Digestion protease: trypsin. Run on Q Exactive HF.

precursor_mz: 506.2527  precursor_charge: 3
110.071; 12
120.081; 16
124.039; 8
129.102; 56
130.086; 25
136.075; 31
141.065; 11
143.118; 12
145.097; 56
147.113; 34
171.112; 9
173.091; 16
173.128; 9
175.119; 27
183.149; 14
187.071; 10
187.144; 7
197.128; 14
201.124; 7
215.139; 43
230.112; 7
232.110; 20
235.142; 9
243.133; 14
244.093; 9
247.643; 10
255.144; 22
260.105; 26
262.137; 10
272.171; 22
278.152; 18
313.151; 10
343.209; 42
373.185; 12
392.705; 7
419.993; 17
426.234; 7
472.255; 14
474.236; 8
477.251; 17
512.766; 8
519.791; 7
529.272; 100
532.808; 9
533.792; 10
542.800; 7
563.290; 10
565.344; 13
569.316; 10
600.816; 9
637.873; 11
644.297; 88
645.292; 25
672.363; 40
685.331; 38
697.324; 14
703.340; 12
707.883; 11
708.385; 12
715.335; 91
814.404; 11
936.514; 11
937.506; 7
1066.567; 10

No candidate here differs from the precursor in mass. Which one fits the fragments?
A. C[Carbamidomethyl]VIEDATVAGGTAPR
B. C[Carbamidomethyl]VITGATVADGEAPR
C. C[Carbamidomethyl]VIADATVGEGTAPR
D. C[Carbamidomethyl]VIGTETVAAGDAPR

B = C[Carbamidomethyl]VITGATVADGEAPR. The number of matched b and y ions is 5 for A, 12 for B, 5 for C and 5 for D.

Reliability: 99%
Fragment assignments: 175.119 (y1 +R) | 272.171 (y2 +P) | 343.209 (y3 +A) | 472.255 (y4 +E) | 529.272 (y5 +G) | 644.297 (y6 +D) | 715.335 (y7 +A) | 814.404 (y8 +V) | 260.105 (b2 +C[Carbamidomethyl]V) | 373.185 (b3 +I) | 474.236 (b4 +T) | 703.340 (b7 +GAT) | 255.144 (y2-NH3) | 697.324 (y7-H2O) | 685.331 (b7-H2O) | 232.110 (a2) | 143.118 (int. VA-CO) | 145.097 (int. AT-CO) | 171.112 (int. VA) | 173.091 (int. AT) | 173.128 (int. TV-CO) | 187.071 (int. AD) | 187.144 (int. IT-CO) | 197.128 (int. IT-H2O) | 201.124 (int. TV) | 215.139 (int. IT) | 230.112 (int. TGA) | 244.093 (int. ADG)